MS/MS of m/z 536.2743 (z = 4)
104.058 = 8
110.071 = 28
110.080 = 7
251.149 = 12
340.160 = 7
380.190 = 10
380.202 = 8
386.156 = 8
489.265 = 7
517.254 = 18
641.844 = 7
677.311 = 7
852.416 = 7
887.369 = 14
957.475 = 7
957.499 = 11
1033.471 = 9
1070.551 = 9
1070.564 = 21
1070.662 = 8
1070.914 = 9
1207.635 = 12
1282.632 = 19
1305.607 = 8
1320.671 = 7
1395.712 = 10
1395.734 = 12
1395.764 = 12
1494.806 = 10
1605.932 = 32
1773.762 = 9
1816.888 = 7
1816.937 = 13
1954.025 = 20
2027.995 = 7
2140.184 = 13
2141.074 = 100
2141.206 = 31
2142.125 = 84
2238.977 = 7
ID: IHEHMVITDRIENIDHLG [90%]
Chemical formula: C92H148N28O29S | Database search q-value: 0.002 | Residues whose order the peaks leave open: I1-H2, T8-D15, H16-G18
Assigned peaks: 1282.632 y11, 1395.712 y12, 1494.806 y13, 251.149 b2, 380.190 b3, 517.254 b4, 1816.888 b15, 110.071 imm(H)

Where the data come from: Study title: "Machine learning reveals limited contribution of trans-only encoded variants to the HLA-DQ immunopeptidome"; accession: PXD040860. The biological material was derived from Homo sapiens. The sample: run type: fraction series; strain: IHW09093; material: HLA-homozygous B lymphoblastoid cells; medium: RPMI with 15% fetal bovine serum and sodium pyruvate; extract: HLA-DQ-bound peptides (SPVL3 antibody affinity eluate); fraction: RP-HPLC fraction 22. No digest: the peptides were measured without adding a protease. The instrument was TripleTOF 5600.